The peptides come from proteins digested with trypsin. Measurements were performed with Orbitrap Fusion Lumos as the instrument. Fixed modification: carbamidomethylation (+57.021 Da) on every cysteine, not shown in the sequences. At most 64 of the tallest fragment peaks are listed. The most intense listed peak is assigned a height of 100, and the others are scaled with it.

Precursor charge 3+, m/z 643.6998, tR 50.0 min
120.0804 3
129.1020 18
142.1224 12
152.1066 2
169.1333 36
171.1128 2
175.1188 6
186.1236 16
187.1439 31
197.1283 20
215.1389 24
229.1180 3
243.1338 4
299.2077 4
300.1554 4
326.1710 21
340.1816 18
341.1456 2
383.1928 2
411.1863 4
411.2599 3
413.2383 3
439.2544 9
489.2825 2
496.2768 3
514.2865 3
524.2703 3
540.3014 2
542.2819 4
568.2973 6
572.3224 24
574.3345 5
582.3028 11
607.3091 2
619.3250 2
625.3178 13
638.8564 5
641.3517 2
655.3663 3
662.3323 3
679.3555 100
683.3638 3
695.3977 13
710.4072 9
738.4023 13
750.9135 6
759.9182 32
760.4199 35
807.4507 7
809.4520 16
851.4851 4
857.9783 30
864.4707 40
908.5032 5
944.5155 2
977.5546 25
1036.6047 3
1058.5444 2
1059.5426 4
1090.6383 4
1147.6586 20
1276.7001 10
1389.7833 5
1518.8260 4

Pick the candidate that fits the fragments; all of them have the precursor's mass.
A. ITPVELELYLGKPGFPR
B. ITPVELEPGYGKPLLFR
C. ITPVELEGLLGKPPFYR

Best fit: C
In terms of matched b and y ions, the counts are 15 for A, 15 for B and 23 for C.

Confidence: very high
Peak assignments: {"175.1188": "y1", "582.3028": "y4", "679.3555": "y5", "340.1816": "y5^2+", "807.4507": "y6", "864.4707": "y7", "977.5546": "y8", "489.2825": "y8^2+", "1090.6383": "y9", "1147.6586": "y10", "574.3345": "y10^2+", "1276.7001": "y11", "638.8564": "y11^2+", "1389.7833": "y12", "695.3977": "y12^2+", "1518.8260": "y13", "759.9182": "y13^2+", "809.4520": "y14^2+", "857.9783": "y15^2+", "572.3224": "y15^3+", "908.5032": "y16^2+", "215.1389": "b2", "411.2599": "b4", "540.3014": "b5", "662.3323": "y5-NH3", "750.9135": "y13-H2O^2+", "197.1283": "b2-H2O", "187.1439": "a2", "171.1128": "int(GL)", "186.1236": "int(GK)", "229.1180": "int(VE)", "243.1338": "int(EL)", "299.2077": "int(LGK)", "300.1554": "int(LEG)", "326.1710": "int(PVE)", "413.2383": "int(LEGL)", "439.2544": "int(PVEL)", "568.2973": "int(PVELE)", "625.3178": "int(PVELEG)", "120.0804": "imm F", "760.4199": "y13^2+ isotope"}